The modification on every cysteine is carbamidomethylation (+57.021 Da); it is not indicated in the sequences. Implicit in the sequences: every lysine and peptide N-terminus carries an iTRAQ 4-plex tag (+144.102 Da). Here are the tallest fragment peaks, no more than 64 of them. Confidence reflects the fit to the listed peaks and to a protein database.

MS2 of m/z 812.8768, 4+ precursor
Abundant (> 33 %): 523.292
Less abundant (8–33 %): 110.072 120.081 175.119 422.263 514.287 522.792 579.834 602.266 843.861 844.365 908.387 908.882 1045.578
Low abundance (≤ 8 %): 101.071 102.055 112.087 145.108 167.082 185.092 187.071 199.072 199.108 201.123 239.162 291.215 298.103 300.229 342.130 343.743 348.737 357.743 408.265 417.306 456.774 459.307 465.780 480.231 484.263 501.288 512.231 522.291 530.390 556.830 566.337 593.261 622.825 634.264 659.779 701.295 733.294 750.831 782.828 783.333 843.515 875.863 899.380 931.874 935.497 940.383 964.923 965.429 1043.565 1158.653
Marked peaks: 175.119 -> y1+; 512.231 -> y8++; 634.264 -> y10++; 417.306 -> b1+; 530.390 -> b2+; 357.743 -> b4++; 843.515 -> b5+; 422.263 -> b5++; 465.780 -> b6++; 1045.578 -> b7+; 523.292 -> b7++; 1158.653 -> b8+; 579.834 -> b8++; 501.288 -> y4-CH4SO+; 480.231 -> y8-CH4SO++; 602.266 -> y10-CH4SO++; 733.294 -> y12-H3PO4++; 782.828 -> y13-H3PO4++; 875.863 -> y15-H3PO4++; 940.383 -> y16-H3PO4++; 348.737 -> b4-H2O++; 456.774 -> b6-H2O++; 514.287 -> b7-H2O++; 167.082 -> internal PS-H2O; 185.092 -> internal PS; 187.071 -> internal EG; 102.055 -> imm E; 112.087 -> imm R-NH3; 145.108 -> whole tag; 783.333 -> y13-H3PO4++ iso1
Suggested sequence: KLPSESDLLEGEVT(+79.97)DEDEEAEM(+15.99)SRR (prob. 95%)
Monoisotopic mass: 3247.4683 Da
Intensity explained: 58%
Species: Mus musculus
Observed mass: 3247.478 Da
Order not shown by the fragments: P3-S4, L9-D15, E16-D17, E18-R24

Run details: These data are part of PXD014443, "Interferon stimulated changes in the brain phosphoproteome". Source species: Mus musculus. Experimental condition: material: primary astrocytes; extract: singly phosphorylated peptides; fraction: 2. Proteolysis was carried out with trypsin. The data come from Q Exactive.